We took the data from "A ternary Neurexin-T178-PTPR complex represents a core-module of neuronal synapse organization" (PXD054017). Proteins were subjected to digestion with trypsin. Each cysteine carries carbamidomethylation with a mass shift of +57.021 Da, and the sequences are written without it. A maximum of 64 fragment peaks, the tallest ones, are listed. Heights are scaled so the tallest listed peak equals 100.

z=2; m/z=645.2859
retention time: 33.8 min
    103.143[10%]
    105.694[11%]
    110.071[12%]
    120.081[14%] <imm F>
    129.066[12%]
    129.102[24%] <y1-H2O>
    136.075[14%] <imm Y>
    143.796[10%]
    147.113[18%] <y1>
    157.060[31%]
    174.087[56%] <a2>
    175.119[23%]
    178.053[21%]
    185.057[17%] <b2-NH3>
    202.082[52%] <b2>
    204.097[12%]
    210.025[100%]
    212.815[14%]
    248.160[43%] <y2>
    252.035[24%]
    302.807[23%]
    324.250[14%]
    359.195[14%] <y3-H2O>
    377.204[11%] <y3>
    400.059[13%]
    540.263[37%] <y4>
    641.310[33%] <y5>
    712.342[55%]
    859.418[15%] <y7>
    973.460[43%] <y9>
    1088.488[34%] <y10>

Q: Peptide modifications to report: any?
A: No modification to report.

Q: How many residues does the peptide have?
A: It contains 12 residues.

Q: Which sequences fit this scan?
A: NSDGGFATYETK
ID confidence: confident, 99%

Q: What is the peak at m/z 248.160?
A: m/z 248.160 corresponds to y2, i.e. the last 2 residues (TK), charge 1+.

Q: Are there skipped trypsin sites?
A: None.

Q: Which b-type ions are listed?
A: b2.

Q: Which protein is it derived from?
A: Lanosterol synthase (Lss, P48450, Rattus norvegicus), residues 496 to 507.